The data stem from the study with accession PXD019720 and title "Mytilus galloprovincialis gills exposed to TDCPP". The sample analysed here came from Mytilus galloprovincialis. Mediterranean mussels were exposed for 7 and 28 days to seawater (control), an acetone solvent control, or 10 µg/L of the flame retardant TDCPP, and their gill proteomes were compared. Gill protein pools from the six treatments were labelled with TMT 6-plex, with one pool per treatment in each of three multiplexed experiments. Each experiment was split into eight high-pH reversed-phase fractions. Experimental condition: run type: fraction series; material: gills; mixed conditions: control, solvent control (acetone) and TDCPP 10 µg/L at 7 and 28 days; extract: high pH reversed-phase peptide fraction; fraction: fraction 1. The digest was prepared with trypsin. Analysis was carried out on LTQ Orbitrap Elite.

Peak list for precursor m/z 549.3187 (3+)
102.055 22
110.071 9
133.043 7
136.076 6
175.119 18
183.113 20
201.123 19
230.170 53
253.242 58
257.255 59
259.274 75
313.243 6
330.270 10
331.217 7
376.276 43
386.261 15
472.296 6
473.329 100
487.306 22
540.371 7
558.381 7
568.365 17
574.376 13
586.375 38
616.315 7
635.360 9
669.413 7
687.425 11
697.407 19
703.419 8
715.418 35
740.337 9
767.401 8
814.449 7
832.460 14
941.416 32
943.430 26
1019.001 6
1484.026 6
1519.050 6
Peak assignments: 376.28 y1; 473.33 y2; 574.38 y3; 703.42 y4; 832.46 y5; 586.38 b3; 715.42 b4; 814.45 y5-18; 568.37 b3-18; 697.41 b4-18; 102.06 a1; 201.12 a2; 558.38 a3; 687.43 a4; 487.31 int(K(tmt)E); 230.17 intact tag
Peptide matches:
1) EVK(tmt)EVEETPK(tmt) (99%)
PTMs: a TMT 6/10/11-plex tag on K3 and a TMT 6/10/11-plex tag on K10
Elemental formula: C67[13C]8H126N14[15N]2O24
Explained intensity: 50%